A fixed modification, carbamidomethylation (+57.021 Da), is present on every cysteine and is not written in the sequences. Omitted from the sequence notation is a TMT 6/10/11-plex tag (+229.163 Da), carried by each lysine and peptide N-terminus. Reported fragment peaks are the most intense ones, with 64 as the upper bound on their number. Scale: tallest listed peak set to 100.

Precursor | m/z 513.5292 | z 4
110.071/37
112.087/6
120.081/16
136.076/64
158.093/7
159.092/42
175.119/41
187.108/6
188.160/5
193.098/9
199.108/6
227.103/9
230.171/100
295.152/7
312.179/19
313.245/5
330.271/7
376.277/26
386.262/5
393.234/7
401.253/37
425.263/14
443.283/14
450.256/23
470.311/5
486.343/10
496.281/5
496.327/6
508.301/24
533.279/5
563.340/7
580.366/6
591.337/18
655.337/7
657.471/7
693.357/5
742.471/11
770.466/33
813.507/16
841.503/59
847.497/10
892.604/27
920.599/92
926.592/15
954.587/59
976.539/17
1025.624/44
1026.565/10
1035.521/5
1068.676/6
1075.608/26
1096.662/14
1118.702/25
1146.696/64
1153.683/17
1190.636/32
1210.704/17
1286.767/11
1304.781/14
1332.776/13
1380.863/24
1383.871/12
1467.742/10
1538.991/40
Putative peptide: YGIKPEWM(ox)M(ox)IHR [confident, 99%]
PTMs: oxidation on M8 and oxidation on M9; Matched intensity: 48%; Cleavages seen: 9 of 11; Measured neutral mass: 2050.088 Da
Peaks accounted for: y1 +R at 175.119, y2 +H at 312.179, y3 +I at 425.263, b1 +Y at 393.234, b2 +G at 450.256, b3 +I at 563.340, b4 +K at 920.599, b6 +PE at 1146.696, b7 +W at 1332.776, y1-NH3 at 158.093, y2-NH3 at 295.152, y4-CH4SO at 508.301, y5-CH4SO at 655.337, a4 at 892.604, a6 at 1118.702, a7 at 1304.781, immonium H at 110.071, immonium R-NH3 at 112.087, immonium Y at 136.076, immonium W at 159.092, intact tag at 230.171

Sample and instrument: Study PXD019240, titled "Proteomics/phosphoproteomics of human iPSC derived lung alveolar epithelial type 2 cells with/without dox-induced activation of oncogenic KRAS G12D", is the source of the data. Taxonomy: Homo sapiens. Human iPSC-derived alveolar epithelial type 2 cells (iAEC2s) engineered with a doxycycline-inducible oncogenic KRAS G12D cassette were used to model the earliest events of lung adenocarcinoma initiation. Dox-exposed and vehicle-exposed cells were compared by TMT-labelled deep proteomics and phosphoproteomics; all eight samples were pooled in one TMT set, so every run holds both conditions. The sample: strain: iPSC line with NKX2-1 GFP and SFTPC tdTomato reporters; material: iPSC-derived alveolar epithelial type 2 cells; genotype: doxycycline-inducible KRAS G12D in AAVS1; extract: whole proteome; tmt mix: doxycycline vs vehicle. Proteolytic enzyme: trypsin. Acquired on Q Exactive HF-X. Fragment peaks have been charge-reduced to 1+ wherever their charge could be determined.